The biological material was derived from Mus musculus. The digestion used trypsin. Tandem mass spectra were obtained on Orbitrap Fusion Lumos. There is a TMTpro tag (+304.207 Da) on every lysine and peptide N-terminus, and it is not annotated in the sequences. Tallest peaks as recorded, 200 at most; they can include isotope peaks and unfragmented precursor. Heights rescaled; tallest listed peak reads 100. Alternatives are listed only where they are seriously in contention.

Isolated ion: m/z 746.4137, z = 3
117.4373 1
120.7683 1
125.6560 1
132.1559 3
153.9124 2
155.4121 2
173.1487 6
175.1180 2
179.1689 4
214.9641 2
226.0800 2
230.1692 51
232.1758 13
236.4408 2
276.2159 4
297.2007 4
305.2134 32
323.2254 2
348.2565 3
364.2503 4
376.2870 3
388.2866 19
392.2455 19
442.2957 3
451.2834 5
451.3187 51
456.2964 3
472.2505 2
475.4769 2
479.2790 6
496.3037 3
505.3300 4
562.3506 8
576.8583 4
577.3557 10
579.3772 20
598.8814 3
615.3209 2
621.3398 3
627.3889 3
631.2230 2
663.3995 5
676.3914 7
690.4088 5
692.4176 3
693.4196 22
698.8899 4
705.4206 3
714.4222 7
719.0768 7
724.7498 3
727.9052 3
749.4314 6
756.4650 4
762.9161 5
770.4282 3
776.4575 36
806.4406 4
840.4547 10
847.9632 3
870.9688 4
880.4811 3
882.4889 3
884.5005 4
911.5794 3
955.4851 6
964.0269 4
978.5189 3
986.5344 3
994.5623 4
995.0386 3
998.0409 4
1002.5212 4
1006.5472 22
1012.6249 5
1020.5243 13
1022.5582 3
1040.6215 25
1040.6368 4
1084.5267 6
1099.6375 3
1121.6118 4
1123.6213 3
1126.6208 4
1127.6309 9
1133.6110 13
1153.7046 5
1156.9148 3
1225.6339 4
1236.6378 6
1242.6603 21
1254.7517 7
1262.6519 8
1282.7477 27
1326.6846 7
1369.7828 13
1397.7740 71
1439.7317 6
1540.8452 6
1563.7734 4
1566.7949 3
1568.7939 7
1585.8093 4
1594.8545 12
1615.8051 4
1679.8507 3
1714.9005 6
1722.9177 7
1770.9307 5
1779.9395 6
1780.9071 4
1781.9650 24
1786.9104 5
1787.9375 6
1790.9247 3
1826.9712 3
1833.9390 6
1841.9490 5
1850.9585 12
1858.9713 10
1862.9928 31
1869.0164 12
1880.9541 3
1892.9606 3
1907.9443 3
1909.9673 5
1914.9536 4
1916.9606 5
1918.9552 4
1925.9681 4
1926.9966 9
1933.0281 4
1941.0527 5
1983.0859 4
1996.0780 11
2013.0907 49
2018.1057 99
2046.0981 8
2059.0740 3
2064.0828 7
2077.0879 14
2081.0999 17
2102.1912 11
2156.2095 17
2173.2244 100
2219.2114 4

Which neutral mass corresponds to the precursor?
It is 2236.219 Da, since (m/z − 1.00728) × 3 gives that value.

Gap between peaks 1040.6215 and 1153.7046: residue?
The difference is 113.0831, which corresponds to leucine or isoleucine (L/I), residue mass 113.0841.

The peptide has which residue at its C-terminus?
K, lysine.

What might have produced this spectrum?
SSKELEDM(ox)NQK (99%)

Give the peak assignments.
1397.7740 b7, 451.3187 y1, 776.4575 y4-CH4SO, 305.2134 tag ion, 1282.7477 b6, 1040.6215 b4, 693.4196 y3, 579.3772 y2, 392.2455 b1, 1369.7828 a7, 1133.6110 y7-CH4SO, 1020.5243 y6-CH4SO, 1594.8545 b9-CH4SO, 577.3557 b5^2, 840.4547 y4, 562.3506 y2-NH3, 1262.6519 y8-CH4SO, 676.3914 y3-NH3, 1722.9177 b10-CH4SO, 1254.7517 a6, 479.2790 b2, 955.4851 y5, 1084.5267 y6, 1012.6249 a4, 1786.9104 b10, 1153.7046 b5, 451.2834 a2, 364.2503 a1, 870.9688 y9-H2O^2, 911.5794 b3, 456.2964 b3^2

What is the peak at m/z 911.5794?
m/z 911.5794, ion b3, the first 3 residues (SSK), charge 1+.

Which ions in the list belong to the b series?
b1, b2, b3, b4, b5, b6, b7 and b10.

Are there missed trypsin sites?
Cleavage was missed after K3, for a total of 1.